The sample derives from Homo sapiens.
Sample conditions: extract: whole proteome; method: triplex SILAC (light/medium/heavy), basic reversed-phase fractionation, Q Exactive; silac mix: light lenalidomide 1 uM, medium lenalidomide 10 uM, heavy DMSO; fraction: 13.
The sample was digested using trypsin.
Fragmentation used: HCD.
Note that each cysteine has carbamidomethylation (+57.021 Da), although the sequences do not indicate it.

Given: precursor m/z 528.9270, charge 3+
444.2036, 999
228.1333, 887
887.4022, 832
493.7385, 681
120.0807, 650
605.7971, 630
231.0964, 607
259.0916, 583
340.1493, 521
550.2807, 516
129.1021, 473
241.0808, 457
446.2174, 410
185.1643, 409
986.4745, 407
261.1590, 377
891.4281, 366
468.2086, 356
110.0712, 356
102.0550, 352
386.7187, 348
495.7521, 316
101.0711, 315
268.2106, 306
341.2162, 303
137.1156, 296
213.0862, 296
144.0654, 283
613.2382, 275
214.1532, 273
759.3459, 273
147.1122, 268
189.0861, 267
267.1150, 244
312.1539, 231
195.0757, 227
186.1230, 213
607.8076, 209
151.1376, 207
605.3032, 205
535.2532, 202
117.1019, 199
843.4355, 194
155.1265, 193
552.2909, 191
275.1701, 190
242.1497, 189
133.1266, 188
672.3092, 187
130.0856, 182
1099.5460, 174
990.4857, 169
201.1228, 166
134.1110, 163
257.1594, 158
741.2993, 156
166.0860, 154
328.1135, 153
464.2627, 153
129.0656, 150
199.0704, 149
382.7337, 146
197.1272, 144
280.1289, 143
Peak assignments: Imm-Q at 101.0711, a1+ at 102.0550, Imm-H at 110.0712, GA internal at 129.0656, y1-H2O+ at 129.1021, y1-NH3+ at 130.0856, y1+ at 147.1122, QL-CO internal at 214.1532, VQ internal at 228.1333, a2+ at 231.0964, b2-H2O+ at 241.0808, QL internal at 242.1497, y2-H2O+ at 257.1594, b2+ at 259.0916, y2+ at 275.1701, b3-H2O+ at 340.1493, VQL internal at 341.2162, y8++ at 444.2036, b4-H2O+ at 468.2086, y9++ at 493.7385, y4+ at 535.2532, y10++ at 550.2807, y11-H2O++ at 605.3032, y11-NH3++ at 605.7971, y5+ at 672.3092, y6+ at 759.3459, y8+ at 887.4022, y9+ at 986.4745, y10+ at 1099.5460
Sequence: EEVQLVGASHMEQK
Certainty: confident
Next best: n/a
Modifications: none; Error: -1.4 ppm; Backbone bonds with an ion: 9 of 13; Protein: Zinc finger protein ZFPM1 (ZFPM1, Q8IX07); Neutral mass: 1583.759 Da